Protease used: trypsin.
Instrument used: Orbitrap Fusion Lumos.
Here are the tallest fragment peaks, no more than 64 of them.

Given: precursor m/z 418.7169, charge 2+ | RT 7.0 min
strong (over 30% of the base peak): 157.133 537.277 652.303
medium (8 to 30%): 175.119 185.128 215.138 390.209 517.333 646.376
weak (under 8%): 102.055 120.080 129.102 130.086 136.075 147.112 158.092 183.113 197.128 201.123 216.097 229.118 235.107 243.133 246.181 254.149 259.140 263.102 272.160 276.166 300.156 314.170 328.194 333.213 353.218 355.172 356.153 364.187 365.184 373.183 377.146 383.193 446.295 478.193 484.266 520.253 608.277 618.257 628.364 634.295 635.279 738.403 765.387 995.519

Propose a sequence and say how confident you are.
ALDFNTR [high]

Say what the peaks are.
175.119: y1
276.166: y2
390.209: y3
537.277: y4
652.303: y5
765.387: y6
185.128: b2
300.156: b3
158.092: y1-NH3
259.140: y2-NH3
373.183: y3-NH3
520.253: y4-NH3
634.295: y5-H2O
635.279: y5-NH3
157.133: a2
272.160: a3
201.123: int(LD-CO)
216.097: int(NT)
229.118: int(LD)
235.107: int(DF-CO)
263.102: int(DF)
377.146: int(DFN)
478.193: int(DFNT)
120.080: imm. F

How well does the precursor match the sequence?
Theoretical m/z 418.7167; mass error +0.5 ppm.

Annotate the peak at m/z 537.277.
m/z 537.277: y4, the last 4 residues (FNTR), charge 1+.

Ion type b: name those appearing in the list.
b2 and b3.

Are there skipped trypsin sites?
None.